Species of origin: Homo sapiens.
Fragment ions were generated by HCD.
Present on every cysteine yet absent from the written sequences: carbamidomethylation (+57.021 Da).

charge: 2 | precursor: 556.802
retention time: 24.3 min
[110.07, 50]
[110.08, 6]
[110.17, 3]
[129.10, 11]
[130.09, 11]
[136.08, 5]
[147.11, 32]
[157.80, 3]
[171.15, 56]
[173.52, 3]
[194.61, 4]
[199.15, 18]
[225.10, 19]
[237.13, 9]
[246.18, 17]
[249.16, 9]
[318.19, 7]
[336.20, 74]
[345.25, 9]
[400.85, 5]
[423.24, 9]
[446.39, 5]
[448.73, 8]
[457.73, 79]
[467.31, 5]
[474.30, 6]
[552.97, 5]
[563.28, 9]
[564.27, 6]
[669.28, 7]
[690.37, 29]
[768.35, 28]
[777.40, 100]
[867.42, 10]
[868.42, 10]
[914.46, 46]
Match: VVHSSEEVVK, confident, 99%
Calculated monoisotopic mass: 1111.5873 Da
Bond coverage: 7 of 9
Species: Homo sapiens
Order taken from the database: S5-E6
Peaks accounted for: 777.40 y7; 457.73 y8²⁺; 336.20 b3; 171.15 a2; 110.07 imm. H; 914.46 y8; 147.11 y1; 690.37 y6; 768.35 b7; 225.10 int HS; 199.15 b2; 246.18 y2; 130.09 y1-NH3; 129.10 y1-H2O; 867.42 b8; 423.24 b4; 237.13 int VH; 345.25 y3; 448.73 y8-H2O²⁺; 318.19 b3-H2O; 474.30 y4